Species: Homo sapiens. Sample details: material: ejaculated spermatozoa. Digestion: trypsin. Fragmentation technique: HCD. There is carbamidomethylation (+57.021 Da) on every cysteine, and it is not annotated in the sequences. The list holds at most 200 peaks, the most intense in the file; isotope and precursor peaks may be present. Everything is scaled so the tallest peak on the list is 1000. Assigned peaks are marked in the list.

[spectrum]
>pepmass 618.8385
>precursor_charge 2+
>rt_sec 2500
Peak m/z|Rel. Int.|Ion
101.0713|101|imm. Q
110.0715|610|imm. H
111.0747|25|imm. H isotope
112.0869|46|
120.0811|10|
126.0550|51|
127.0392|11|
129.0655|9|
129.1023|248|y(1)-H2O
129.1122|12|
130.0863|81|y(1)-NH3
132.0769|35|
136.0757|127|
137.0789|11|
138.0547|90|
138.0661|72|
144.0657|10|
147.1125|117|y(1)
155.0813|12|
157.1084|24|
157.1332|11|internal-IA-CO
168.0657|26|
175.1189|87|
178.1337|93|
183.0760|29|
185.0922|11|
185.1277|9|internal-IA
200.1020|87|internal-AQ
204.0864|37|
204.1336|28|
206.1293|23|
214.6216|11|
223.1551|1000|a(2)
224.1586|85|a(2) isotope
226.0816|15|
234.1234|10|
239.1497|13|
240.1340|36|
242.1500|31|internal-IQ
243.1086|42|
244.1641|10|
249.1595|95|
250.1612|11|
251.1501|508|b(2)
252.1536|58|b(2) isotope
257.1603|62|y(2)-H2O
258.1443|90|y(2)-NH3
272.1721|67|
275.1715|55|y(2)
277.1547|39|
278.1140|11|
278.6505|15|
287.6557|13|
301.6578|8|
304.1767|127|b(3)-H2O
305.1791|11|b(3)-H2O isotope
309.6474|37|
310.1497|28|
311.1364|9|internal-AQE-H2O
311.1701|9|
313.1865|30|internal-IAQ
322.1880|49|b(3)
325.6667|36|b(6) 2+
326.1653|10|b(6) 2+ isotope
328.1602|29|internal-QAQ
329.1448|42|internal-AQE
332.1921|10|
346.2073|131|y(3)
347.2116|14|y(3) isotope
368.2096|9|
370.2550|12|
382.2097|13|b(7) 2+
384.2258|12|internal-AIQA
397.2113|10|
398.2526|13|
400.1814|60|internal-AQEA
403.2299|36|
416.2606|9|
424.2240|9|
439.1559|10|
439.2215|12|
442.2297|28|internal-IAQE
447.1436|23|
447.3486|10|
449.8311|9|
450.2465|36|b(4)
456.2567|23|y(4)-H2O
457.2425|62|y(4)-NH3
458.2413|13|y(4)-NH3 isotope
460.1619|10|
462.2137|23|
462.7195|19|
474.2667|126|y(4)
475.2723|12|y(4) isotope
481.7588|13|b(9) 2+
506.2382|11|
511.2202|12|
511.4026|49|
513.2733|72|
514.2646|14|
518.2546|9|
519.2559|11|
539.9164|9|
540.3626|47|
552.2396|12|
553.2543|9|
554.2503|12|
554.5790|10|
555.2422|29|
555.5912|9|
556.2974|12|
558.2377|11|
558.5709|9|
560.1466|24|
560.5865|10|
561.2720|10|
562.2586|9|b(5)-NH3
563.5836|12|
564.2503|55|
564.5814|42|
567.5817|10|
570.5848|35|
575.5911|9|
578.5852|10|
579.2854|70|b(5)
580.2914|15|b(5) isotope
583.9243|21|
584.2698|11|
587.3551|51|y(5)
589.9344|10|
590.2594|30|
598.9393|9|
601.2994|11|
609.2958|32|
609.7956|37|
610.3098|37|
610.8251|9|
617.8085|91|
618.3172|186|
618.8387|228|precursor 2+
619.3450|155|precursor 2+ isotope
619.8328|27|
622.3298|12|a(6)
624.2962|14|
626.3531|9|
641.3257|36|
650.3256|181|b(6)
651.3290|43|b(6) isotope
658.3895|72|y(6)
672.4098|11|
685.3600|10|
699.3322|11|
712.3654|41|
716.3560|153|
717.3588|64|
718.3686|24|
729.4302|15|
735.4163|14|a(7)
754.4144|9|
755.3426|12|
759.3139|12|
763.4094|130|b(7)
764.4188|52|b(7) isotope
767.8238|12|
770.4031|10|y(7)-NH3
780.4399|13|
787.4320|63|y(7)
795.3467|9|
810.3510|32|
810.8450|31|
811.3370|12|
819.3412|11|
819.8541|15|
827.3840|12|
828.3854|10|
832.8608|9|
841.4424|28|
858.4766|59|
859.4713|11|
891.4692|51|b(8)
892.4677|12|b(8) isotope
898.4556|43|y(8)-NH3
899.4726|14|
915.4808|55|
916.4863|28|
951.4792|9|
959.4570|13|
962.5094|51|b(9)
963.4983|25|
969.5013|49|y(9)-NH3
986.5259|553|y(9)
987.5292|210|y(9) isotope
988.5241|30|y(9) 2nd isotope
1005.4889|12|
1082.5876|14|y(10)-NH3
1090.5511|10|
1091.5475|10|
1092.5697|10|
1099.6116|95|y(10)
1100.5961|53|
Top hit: HIAQEAIQAQK
Probability correct: 99%
Modifications: none | Chemical formula: C53H89N17O17 | Mass error: +0.2 ppm | Share of listed intensity explained: 64% | Backbone bonds with an ion: 10 of 10 | Protein: Uncharacterized protein C6orf163 (C6orf163, Q5TEZ5) | Taxon: Homo sapiens